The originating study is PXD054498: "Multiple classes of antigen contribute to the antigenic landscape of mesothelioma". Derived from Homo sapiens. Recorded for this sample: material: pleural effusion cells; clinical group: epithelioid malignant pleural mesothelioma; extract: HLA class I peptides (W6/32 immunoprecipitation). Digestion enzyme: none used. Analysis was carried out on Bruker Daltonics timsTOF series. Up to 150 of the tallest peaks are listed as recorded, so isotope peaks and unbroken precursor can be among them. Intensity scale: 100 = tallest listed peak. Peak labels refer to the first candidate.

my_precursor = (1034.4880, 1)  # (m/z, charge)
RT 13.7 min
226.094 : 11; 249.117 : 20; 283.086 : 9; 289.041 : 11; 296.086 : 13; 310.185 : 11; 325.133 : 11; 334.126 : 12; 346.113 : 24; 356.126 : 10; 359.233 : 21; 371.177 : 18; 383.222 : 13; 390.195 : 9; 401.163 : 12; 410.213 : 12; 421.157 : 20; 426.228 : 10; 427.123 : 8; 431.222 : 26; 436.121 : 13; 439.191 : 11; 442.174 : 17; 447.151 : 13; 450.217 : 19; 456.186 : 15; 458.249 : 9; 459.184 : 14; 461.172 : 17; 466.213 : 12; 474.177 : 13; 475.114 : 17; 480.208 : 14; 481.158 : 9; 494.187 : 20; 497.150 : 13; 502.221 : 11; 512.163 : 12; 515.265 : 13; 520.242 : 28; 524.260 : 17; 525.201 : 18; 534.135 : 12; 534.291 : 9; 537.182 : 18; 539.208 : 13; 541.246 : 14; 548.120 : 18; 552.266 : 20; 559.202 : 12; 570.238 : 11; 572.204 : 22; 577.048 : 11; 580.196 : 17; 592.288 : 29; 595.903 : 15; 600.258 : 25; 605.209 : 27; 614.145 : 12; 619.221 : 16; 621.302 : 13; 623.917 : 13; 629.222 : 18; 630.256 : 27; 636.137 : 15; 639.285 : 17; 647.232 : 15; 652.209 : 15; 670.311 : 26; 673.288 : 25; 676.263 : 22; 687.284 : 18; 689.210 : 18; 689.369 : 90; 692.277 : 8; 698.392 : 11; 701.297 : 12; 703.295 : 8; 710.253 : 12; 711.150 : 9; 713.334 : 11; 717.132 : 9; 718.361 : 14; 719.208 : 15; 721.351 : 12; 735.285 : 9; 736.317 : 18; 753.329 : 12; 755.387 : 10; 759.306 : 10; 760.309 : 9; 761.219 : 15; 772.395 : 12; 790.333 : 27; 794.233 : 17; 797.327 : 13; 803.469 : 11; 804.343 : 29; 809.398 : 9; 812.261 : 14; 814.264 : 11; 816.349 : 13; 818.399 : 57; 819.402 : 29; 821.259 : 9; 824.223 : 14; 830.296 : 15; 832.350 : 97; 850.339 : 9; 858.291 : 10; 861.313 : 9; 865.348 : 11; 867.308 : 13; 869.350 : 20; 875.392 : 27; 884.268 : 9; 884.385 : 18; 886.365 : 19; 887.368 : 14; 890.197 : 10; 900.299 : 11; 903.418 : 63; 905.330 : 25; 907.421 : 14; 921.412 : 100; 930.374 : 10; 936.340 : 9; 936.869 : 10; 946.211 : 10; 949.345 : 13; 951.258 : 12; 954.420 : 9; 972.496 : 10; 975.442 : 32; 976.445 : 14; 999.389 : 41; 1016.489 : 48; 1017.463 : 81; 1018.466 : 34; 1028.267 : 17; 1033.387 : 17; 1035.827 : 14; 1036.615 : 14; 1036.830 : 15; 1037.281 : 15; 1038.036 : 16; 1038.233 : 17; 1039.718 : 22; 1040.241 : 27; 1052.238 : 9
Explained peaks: b7 832.35, y6 689.37, precursor-NH3 1017.46, b8 903.42, y7 818.40, precursor-H2O 1016.49, precursor-NH3 isotope 1018.47, y7 isotope 819.40, a7 804.34, a8 875.39, b5 605.21, b3 346.11, b6 676.26, y3 359.23, b8-NH3 886.37, b8-NH3 isotope 887.37
Peptide candidates:
#1 SEEMQARAL	99%
Modifications: none | Mass error: -5.3 ppm | Share of listed intensity explained: 25% | Bonds covered: 6 of 8 | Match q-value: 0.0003 | From protein: Prostacyclin synthase (PTGIS, Q16647) | Protein positions: 269-277